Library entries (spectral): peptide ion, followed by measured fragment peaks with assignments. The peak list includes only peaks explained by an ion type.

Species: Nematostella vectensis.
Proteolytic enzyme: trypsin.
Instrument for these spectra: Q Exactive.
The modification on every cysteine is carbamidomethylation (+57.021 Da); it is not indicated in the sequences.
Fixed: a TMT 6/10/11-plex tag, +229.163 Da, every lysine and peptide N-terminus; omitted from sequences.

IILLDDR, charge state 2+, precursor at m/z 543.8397
290.145 100 (y2)
175.118 85 (y1)
230.169 44 (whole tag)
797.530 39 (b5)
343.253 35 (b1)
569.420 24 (b3)
456.337 23 (b2)
315.258 18 (a1)
158.092 11 (y1-NH3)
273.118 10 (y2-NH3)
744.422 10 (y6)
682.503 9 (b4)
912.564 6 (b6)
112.087 6 (Imm-R-NH3)
631.335 5 (y5)
428.342 4 (a2)
227.174 3 (int IL)
388.145 3 (y3-NH3)
199.180 2 (int IL-CO)
518.254 2 (y4)
405.172 2 (y3)
229.118 2 (int LD)
344.144 2 (int LDD)
157.108 2 (y1-H2O)
501.227 2 (y4-NH3)
541.424 1 (a3)
How sure: 85%
Could also be: LLLLDDR (15%)

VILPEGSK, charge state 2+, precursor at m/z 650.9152
746.421 100 (y5)
442.321 68 (b2)
230.169 60 (whole tag)
329.237 60 (b1)
555.404 45 (b3)
301.242 29 (a1)
859.504 26 (y6)
972.588 22 (y7)
520.327 22 (y3)
376.274 9 (y1)
414.326 8 (a2)
527.410 6 (a3)
781.499 5 (b5)
373.714 5 (y5++)
728.411 3 (y5-H2O)
641.906 2 (precursor-H2O++)
227.102 2 (int PE)
631.358 1 (y4-H2O)
925.554 1 (b7)
753.502 1 (a5)
199.107 1 (int PE-CO)
838.521 1 (b6)
841.493 1 (y6-H2O)
How sure: 99%

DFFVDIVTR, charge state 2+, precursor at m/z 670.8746
853.426 100 (b5)
488.318 65 (y4)
175.118 56 (y1)
230.169 54 (whole tag)
345.196 32 (b1)
996.548 28 (y8)
639.331 26 (b3)
966.508 23 (b6)
120.080 20 (Imm-F)
259.139 17 (y2-NH3)
492.264 15 (b2)
158.092 11 (y1-NH3)
464.271 10 (a2)
738.396 9 (b4)
849.481 8 (y7)
1065.576 8 (b7)
702.414 7 (y6)
112.087 6 (Imm-R-NH3)
661.866 5 (precursor-H2O++)
358.207 5 (y3-NH3)
611.336 5 (a3)
938.513 4 (a6)
How sure: 99%

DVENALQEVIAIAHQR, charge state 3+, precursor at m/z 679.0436
758.385 100 (b5)
687.348 49 (b4)
871.469 48 (b6)
695.391 44 (y6)
808.475 42 (y7)
624.355 22 (y5)
1128.568 22 (b8)
511.272 21 (y4)
258.107 21 (int QE)
101.071 19 (Imm-Q)
907.543 16 (y8)
1036.586 16 (y9)
440.235 12 (y3)
175.118 11 (y1)
1164.644 11 (y10)
730.390 11 (a5)
999.527 10 (b7)
242.149 8 (int LQ)
110.071 8 (Imm-H)
303.176 7 (y2)
102.055 7 (Imm-E)
230.169 6 (whole tag)
240.097 6 (int QE-H2O)
1147.619 5 (y10-NH3)
185.128 5 (int AL)
423.208 5 (y3-NH3)
157.133 4 (int AL-CO)
494.245 4 (y4-NH3)
843.474 3 (a6)
371.192 3 (int LQE)
185.164 3 (int VI-CO)
201.122 3 (int VE-CO)
1227.641 3 (b9)
659.353 3 (a4)
791.449 3 (y7-NH3)
209.102 3 (int AH)
229.118 3 (int VE)
266.124 3 (int HQ)
357.174 2 (int QEV)
286.150 2 (y2-NH3)
670.328 2 (b4-NH3)
607.329 2 (y5-NH3)
416.269 2 (a2)
337.160 2 (int AHQ)
158.092 2 (y1-NH3)
740.374 2 (b5-H2O)
213.159 2 (int VI)
393.223 2 (int AIAH)
How sure: 99%